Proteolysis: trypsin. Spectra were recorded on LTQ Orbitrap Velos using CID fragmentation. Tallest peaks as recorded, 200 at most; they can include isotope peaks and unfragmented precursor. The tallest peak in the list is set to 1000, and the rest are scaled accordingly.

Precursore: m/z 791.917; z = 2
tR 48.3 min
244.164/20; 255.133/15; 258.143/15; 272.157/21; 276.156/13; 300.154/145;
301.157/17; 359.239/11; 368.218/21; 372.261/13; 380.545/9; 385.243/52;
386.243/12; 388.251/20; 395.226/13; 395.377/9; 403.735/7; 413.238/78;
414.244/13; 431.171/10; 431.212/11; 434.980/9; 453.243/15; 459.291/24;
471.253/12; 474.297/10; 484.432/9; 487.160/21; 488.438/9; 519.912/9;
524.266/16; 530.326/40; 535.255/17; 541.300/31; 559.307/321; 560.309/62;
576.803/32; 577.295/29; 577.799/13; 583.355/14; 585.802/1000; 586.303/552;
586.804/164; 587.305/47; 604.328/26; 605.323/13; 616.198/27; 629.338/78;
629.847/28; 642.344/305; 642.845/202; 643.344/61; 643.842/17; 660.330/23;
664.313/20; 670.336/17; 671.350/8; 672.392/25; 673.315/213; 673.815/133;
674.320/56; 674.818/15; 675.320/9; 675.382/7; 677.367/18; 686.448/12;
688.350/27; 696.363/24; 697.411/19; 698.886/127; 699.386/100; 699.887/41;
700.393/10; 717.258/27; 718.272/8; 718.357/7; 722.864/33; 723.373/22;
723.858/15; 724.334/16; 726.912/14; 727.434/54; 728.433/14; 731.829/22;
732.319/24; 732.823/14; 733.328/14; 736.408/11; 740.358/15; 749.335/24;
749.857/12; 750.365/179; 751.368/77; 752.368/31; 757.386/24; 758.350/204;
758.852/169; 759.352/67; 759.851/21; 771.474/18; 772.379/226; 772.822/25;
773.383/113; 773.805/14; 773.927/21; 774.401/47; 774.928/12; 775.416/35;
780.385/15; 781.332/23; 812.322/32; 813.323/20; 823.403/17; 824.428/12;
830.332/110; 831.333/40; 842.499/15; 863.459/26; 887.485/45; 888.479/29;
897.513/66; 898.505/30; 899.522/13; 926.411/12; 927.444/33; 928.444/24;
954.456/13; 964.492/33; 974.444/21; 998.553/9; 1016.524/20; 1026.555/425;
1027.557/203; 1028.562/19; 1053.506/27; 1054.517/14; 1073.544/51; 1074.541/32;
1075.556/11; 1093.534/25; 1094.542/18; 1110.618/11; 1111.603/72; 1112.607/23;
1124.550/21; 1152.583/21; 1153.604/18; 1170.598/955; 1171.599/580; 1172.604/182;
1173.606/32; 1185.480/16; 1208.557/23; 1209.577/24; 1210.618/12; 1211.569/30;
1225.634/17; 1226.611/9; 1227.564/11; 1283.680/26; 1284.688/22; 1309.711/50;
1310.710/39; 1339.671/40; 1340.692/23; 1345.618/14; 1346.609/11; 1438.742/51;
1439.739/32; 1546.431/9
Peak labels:
| m/z | ion |
|---|---|
| 244.164 | y2 |
| 258.143 | int(VAS) |
| 272.157 | a3 |
| 300.154 | b3 |
| 301.157 | b3 isotope |
| 372.261 | y3 |
| 385.243 | a4 |
| 386.243 | a4 isotope |
| 395.226 | b4-H2O |
| 413.238 | b4 |
| 414.244 | b4 isotope |
| 459.291 | y4 |
| 530.326 | y5 |
| 585.802 | y11++ |
| 586.303 | y11++ isotope |
| 586.804 | y11++ 2nd isotope |
| 587.305 | y11++ 3rd isotope |
| 642.344 | y12++ |
| 642.845 | y12++ isotope |
| 643.344 | y12++ 2nd isotope |
| 643.842 | y12++ 3rd isotope |
| 670.336 | b13++ |
| 698.886 | y13++ |
| 699.386 | y13++ isotope |
| 699.887 | y13++ 2nd isotope |
| 700.393 | y13++ 3rd isotope |
| 887.485 | y8 |
| 1016.524 | y9 |
| 1053.506 | b10 |
| 1054.517 | b10 isotope |
| 1073.544 | y10 |
| 1074.541 | y10 isotope |
| 1124.550 | b11 |
| 1152.583 | y11-H2O |
| 1170.598 | y11 |
| 1171.599 | y11 isotope |
| 1172.604 | y11 2nd isotope |
| 1173.606 | y11 3rd isotope |
| 1211.569 | b12 |
| 1283.680 | y12 |
| 1284.688 | y12 isotope |
| 1339.671 | b13 |
Call: GEILPGQ(deam)EEVASKPK (prob. 0.99)
Mods: deamidation on Q7; Molecular formula: C69H115N17O25; Calculated monoisotopic mass: 1581.8250 Da; Matched intensity: 51%; Cleavages seen: 10 of 14; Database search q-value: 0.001